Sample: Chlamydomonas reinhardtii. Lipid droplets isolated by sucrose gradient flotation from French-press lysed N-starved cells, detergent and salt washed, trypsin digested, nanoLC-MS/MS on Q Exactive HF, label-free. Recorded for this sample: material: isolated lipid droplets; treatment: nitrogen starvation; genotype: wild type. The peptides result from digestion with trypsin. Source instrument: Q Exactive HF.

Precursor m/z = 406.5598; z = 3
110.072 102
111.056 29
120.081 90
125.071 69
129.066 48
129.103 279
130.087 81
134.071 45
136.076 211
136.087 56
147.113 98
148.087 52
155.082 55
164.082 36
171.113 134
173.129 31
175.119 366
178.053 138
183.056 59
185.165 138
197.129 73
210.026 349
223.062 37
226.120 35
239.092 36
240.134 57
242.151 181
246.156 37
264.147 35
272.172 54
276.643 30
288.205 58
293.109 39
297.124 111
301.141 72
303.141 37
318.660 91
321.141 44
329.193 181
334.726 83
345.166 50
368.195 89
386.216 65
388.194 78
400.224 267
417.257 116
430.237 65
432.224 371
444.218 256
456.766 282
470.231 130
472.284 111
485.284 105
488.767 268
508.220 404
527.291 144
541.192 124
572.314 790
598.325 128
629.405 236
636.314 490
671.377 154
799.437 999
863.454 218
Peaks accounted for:
- 125.071: b(2)-H2O
- 175.119: y(1)
- 242.151: b(3)
- 246.156: y(2)
- 318.660: y(5)++
- 329.193: y(3)-CH4SO
- 368.195: y(6)++
- 400.224: y(8)-CH4SO++
- 432.224: y(8)++
- 444.218: y(4)-CH4SO
- 456.766: y(9)-CH4SO++
- 488.767: y(9)++
- 508.220: y(4)
- 572.314: y(5)-CH4SO
- 636.314: y(5)
Peptide: AAVLGAVKDM[+15.9949]AR
Estimated probability: 98%
Runners-up: none close
Modifications: oxidation on M10
Error: -1.8 ppm
Explained intensity: 43%
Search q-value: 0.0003
Protein's organism: Chlamydomonas reinhardtii
Neutral mass: 1216.658 Da
Residues whose order the peaks leave open: A1-V3, G5-A6, D9-M10